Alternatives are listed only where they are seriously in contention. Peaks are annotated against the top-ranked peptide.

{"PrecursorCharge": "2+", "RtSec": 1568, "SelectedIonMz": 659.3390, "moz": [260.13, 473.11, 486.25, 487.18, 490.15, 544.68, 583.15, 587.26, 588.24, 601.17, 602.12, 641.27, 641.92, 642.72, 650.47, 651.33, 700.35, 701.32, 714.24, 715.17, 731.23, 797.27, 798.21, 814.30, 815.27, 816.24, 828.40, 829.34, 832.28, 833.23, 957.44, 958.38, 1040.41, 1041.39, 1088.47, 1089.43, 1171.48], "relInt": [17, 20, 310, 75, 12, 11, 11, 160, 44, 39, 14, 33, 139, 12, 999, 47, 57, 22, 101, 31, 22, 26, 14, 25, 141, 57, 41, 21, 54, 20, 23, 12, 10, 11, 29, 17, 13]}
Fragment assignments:
| m/z | ion |
|---|---|
| 260.13 | y2+ |
| 486.25 | y4+ |
| 587.26 | y5+ |
| 700.35 | y6+ |
| 828.40 | y7+ |
| 957.44 | y8+ |
| 1088.47 | y9+ |
| 490.15 | b4+ |
| 731.23 | b6+ |
| 832.28 | b7+ |
| 473.11 | b4-NH3+ |
| 601.17 | b5-NH3+ |
| 714.24 | b6-NH3+ |
| 814.30 | b7-H2O+ |
| 815.27 | b7-NH3+ |
| 1040.41 | b9-H2O+ |
| 1041.39 | b9-NH3+ |
| 650.47 | p-H2O++ |
| 487.18 | y4+ iso1 |
| 588.24 | y5+ iso1 |
| 602.12 | b5-NH3+ iso1 |
| 701.32 | y6+ iso1 |
| 715.17 | b6-NH3+ iso1 |
| 816.24 | b7-NH3+ iso1 |
| 829.34 | y7+ iso1 |
| 833.23 | b7+ iso1 |
| 958.38 | y8+ iso1 |
| 1089.43 | y9+ iso1 |
Leading candidate: QTMEQLTPELK
Posterior probability: 99%
Formula: C56H96N14O20S; Monoisotopic mass: 1316.6646 Da; Precursor error: -0.9 ppm; Intensity explained: 89%; Precursor neutral mass: 1316.663 Da; Termini: one end was not made by the enzyme; Order taken from the database: Q1-T2, P8-E9, L10-K11

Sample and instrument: Sample source (organism): Homo sapiens. Enzyme used for proteolysis: trypsin. Note that the instrument was LTQ Orbitrap Velos. Fragment m/z values are accurate only to about 0.5.